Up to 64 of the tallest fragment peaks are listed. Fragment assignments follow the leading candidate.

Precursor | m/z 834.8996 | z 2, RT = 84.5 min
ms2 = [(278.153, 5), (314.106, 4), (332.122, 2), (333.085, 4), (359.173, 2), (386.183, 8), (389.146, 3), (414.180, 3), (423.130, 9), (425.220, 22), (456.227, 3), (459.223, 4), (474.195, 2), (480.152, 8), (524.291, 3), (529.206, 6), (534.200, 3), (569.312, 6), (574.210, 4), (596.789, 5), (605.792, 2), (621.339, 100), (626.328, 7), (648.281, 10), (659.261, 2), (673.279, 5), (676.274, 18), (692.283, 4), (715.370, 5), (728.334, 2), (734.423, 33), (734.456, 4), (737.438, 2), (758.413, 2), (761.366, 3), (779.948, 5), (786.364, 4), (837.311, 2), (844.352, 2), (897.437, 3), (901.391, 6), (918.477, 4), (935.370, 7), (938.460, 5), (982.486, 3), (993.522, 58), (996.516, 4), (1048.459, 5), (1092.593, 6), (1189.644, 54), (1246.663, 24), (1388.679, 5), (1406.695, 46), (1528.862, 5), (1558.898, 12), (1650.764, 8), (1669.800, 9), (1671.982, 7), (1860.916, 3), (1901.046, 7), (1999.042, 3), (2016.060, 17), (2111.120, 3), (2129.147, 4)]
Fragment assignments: y2 at 278.15; y3 at 425.22; y4 at 524.29; y5 at 621.34; y6 at 734.42; y8 at 993.52; y9 at 1092.59; y10 at 1189.64; y11 at 1246.66; y12 at 1406.70; y13++ at 761.37; b3 at 423.13; b4 at 480.15; b6 at 676.27; b8 at 935.37; b9 at 1048.46; a6 at 648.28; internal DC(cam)G at 333.09; internal VC(cam)V at 359.17; internal C(cam)GPV at 414.18; internal PVC(cam)V at 456.23; internal PVC(cam)VL at 569.31
Match: FDC(cam)GPVC(cam)VLPVFMK
Estimated probability: 99%
Theoretical neutral mass: 1667.7874 Da
Share of listed intensity explained: 69%
Bonds covered: 11 of 13
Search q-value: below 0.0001
Residues the ladder does not order: C7-V8, M13-K14

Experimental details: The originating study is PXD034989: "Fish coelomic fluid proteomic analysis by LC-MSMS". Protease for the digest: trypsin. Measured on timsTOF Pro.